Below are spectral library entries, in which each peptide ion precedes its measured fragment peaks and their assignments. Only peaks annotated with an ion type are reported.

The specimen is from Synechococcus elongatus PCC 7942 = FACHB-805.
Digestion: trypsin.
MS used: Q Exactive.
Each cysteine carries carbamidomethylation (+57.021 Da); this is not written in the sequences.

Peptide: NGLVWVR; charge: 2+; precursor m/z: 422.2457
(729.441; 20) (y6+)
(672.418; 20) (y5+)
(559.335; 100) (y4+)
(460.266; 94) (y3+)
(443.240; 14) (y3-NH3+)
(286.155; 22) (int. VW)
(285.155; 32) (b3+)
(274.187; 25) (y2+)
(268.129; 14) (b3-NH3+)
(267.146; 12) (b3-H2O+)
(258.160; 20) (int. VW-CO)
(257.161; 20) (a3+)
(213.160; 5) (int. LV)
(185.164; 6) (int. LV-CO)
(175.119; 80) (y1+)
(172.072; 61) (b2+)
(171.112; 8) (int. GL)
(159.091; 27) (imm W)
(158.092; 11) (y1-NH3+)
(155.045; 5) (b2-NH3+)
(144.077; 30) (a2+)
(143.118; 10) (int. GL-CO)
(112.087; 5) (imm R-NH3)
Conf.: 99%

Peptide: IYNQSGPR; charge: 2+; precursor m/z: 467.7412
(821.388; 36) (y7+)
(804.360; 6) (y7-NH3+)
(658.326; 64) (y6+)
(641.299; 10) (y6-NH3+)
(544.284; 11) (y5+)
(416.225; 13) (y4+)
(329.193; 9) (y3+)
(312.166; 6) (y3-NH3+)
(278.113; 4) (int. YN)
(277.154; 5) (b2+)
(272.171; 4) (y2+)
(255.145; 9) (y2-NH3+)
(249.160; 37) (a2+)
(243.109; 5) (int. NQ)
(216.098; 2) (int. QS)
(175.119; 20) (y1+)
(158.092; 8) (y1-NH3+)
(155.081; 5) (int. GP)
(136.076; 100) (imm Y)
(112.087; 5) (imm R-NH3)
(101.071; 5) (imm Q)
Conf.: 99%

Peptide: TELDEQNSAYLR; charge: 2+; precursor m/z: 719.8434
(1208.590; 33) (y10+)
(1191.561; 4) (y10-NH3+)
(1095.505; 49) (y9+)
(1078.481; 6) (y9-NH3+)
(1077.486; 3) (y9-H2O+)
(980.478; 32) (y8+)
(962.468; 8) (y8-H2O+)
(851.436; 29) (y7+)
(834.411; 8) (y7-NH3+)
(833.422; 3) (y7-H2O+)
(723.378; 32) (y6+)
(706.349; 3) (y6-NH3+)
(609.335; 19) (y5+)
(522.303; 13) (y4+)
(459.206; 4) (b4+)
(451.266; 15) (y3+)
(434.239; 3) (y3-NH3+)
(373.135; 3) (int. DEQ)
(358.160; 5) (int. ELD)
(344.181; 4) (b3+)
(340.150; 3) (int. ELD-H2O)
(288.203; 8) (y2+)
(273.119; 4) (int. NSA)
(271.176; 6) (y2-NH3+)
(258.108; 3) (int. EQ)
(245.077; 9) (int. DE)
(240.098; 3) (int. EQ-H2O)
(231.097; 100) (b2+)
(229.118; 13) (int. LD)
(217.082; 7) (int. DE-CO)
(213.087; 7) (b2-H2O+)
(203.102; 85) (a2+)
(202.082; 3) (int. NS)
(201.124; 6) (int. LD-CO)
(175.119; 34) (y1+)
(159.076; 5) (int. SA)
(158.092; 3) (y1-NH3+)
(141.066; 3) (int. SA-H2O)
(136.076; 21) (imm Y)
(102.055; 9) (imm E)
(101.071; 10) (imm Q)
Conf.: 99%